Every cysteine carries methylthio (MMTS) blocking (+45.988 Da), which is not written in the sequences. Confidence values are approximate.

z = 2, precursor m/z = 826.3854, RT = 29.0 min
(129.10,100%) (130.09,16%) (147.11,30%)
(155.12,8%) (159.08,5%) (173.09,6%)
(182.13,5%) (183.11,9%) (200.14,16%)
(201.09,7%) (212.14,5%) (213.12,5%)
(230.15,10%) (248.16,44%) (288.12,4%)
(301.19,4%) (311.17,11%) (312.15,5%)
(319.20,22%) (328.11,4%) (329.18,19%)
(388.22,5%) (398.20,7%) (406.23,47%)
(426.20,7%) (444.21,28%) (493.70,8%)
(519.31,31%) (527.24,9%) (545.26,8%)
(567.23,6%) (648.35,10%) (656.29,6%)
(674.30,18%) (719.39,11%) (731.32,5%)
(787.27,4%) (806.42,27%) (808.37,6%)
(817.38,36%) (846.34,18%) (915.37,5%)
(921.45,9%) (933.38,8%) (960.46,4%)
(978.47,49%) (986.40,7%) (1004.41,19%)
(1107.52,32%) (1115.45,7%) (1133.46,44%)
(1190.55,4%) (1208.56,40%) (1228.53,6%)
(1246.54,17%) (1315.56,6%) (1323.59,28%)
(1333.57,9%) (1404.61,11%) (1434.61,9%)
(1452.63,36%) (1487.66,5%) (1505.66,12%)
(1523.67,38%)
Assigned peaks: 147.11 [y1 +K], 248.16 [y2 +T], 319.20 [y3 +A], 406.23 [y4 +S], 519.31 [y5 +L], 648.35 [y6 +E], 719.39 [y7 +A], 806.42 [y8 +S], 921.45 [y9 +D], 978.47 [y10 +G], 1107.52 [y11 +E], 1208.56 [y12 +T], 1323.59 [y13 +D], 1452.63 [y14 +E], 1523.67 [y15 +A], 200.14 [b2 +KA], 329.18 [b3 +E], 444.21 [b4 +D], 545.26 [b5 +T], 674.30 [b6 +E], 731.32 [b7 +G], 846.34 [b8 +D], 933.38 [b9 +S], 1004.41 [b10 +A], 1133.46 [b11 +E], 567.23 [b11 2+], 1246.54 [b12 +L], 1333.57 [b13 +S], 1404.61 [b14 +A], 1505.66 [b15 +T], 129.10 [y1-H2O], 130.09 [y1-NH3], 230.15 [y2-H2O], 388.22 [y4-H2O], 960.46 [y10-H2O], 1190.55 [y12-H2O], 1434.61 [y14-H2O], 182.13 [b2-H2O], 183.11 [b2-NH3], 311.17 [b3-H2O], 312.15 [b3-NH3], 426.20 [b4-H2O], 527.24 [b5-H2O], 656.29 [b6-H2O], 915.37 [b9-H2O], 986.40 [b10-H2O], 493.70 [b10-H2O 2+], 1115.45 [b11-H2O], 1228.53 [b12-H2O], 1315.56 [b13-H2O], 1487.66 [b15-H2O], 301.19 [a3], 817.38 [precursor-H2O 2+], 159.08 [internal-SA], 173.09 [internal-AT], 201.09 [internal-AE], 288.12 [internal-TEG]
Candidates, best first:
- KAEDTEGDSAELSATK - 0.99
Mods: none
Chemical formula: C66H110N18O31
Monoisotopic mass: 1650.7584 Da
Error: -1.3 ppm
Matched intensity: 96%
Cleavages seen: 15 of 15
Protein match: Clathrin adaptor alpha/beta/gamma-adaptin appendage Ig-like subdomain domain-containing protein (AXG93_4102s1020, A0A176VW45)
Residues: 687-702
Protein's organism: Marchantia polymorpha
Order taken from the database: none

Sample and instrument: Sample source (organism): Marchantia polymorpha. Enzyme used for proteolysis: trypsin. Spectra were recorded on Orbitrap Exploris 480 using HCD fragmentation.